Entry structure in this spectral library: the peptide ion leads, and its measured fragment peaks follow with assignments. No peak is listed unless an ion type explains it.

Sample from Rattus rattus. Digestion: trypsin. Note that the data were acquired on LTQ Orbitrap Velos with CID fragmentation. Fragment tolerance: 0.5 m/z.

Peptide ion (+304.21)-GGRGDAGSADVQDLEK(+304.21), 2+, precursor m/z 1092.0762
[
451.40 [24] = y1+,
452.37 [3] = y1+ 13C,
575.21 [15] = b3+ or b10++,
675.51 [8] = y3-H2O+,
693.51 [37] = y3+,
694.48 [14] = y3+ 13C,
729.52 [6] = b5-H2O+,
730.48 [6] = b5-NH3+,
745.81 [9] = b13++,
747.48 [73] = b5+,
748.50 [20] = b5+ 13C,
808.46 [3] = y4+,
818.54 [7] = b6+,
858.42 [4] = b7-NH3+,
875.53 [5] = b7+,
1033.54 [9] = b9+,
1034.56 [5] = b9+ 13C,
1035.73 [50] = y6+,
1036.66 [27] = y6+ 13C,
1130.52 [7] = b10-H2O+,
1148.59 [100] = b10+,
1149.58 [69] = b10+ 13C,
1150.65 [10] = y7+,
1151.74 [4] = y7+ 13C,
1247.77 [5] = b11+,
1248.73 [4] = b11+ 13C,
1365.89 [4] = y10+,
1375.77 [12] = b12+,
1376.72 [10] = b12+ 13C,
1418.86 [3] = y11-H2O+,
1419.77 [4] = y11-NH3+,
1436.80 [35] = y11+,
1437.79 [37] = y11+ 13C,
1473.73 [11] = b13-NH3+,
1490.75 [67] = b13+,
1491.75 [71] = b13+ 13C,
1603.92 [6] = b14+,
1604.88 [7] = b14+ 13C,
1732.88 [29] = b15+,
1733.81 [35] = b15+ 13C
]
P(correct): 99%

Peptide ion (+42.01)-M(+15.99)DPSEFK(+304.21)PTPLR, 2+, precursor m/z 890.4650
[
385.32 [2] = y3+,
565.39 [2] = y5-H2O+,
582.03 [4] = y7++,
583.40 [12] = y5+,
584.41 [2] = y5+ 13C,
729.42 [3] = y10-H2O++,
738.68 [100] = y10++,
796.25 [3] = y11++,
1015.73 [2] = y6+,
1162.83 [2] = y7+,
1197.60 [3] = b7+,
1475.73 [4] = b10-NH3+,
1476.70 [2] = b10-NH3+ 13C
]
P(correct): 99%